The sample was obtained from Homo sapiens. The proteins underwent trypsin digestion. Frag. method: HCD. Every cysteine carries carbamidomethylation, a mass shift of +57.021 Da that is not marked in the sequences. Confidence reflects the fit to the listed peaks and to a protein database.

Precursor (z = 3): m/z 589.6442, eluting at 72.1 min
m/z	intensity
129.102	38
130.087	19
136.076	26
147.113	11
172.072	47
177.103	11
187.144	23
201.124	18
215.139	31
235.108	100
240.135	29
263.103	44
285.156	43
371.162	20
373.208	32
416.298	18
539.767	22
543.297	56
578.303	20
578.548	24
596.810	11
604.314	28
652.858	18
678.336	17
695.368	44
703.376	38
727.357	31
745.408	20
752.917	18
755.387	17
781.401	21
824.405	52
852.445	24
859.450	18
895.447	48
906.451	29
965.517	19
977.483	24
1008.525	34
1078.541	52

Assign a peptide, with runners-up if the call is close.
DFVTLLTANTCDIRK
Probability correct: 99%
Alternatives: n/a

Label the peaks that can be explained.
235.108: a2; 1078.541: y9; 263.103: b2; 129.102: y1-18; 703.376: y12^2+; 906.451: y7; 977.483: y8; 539.767: y9^2+; 130.087: y1-17; 416.298: y3; 752.917: y13^2+; 652.858: y11^2+; 147.113: y1

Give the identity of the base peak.
The peak at m/z 235.108 is the ion a2, which here means the first 2 residues (DF), charge 1+, minus CO.

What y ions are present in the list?
y1, y3, y7, y8, y9, y11, y12 and y13.

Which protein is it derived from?
ATPase family AAA domain-containing protein 5 (ATAD5, Q96QE3), residues 1381 to 1395.

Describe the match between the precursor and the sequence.
The calculated m/z comes out at 589.6417, for an error of +4.2 ppm.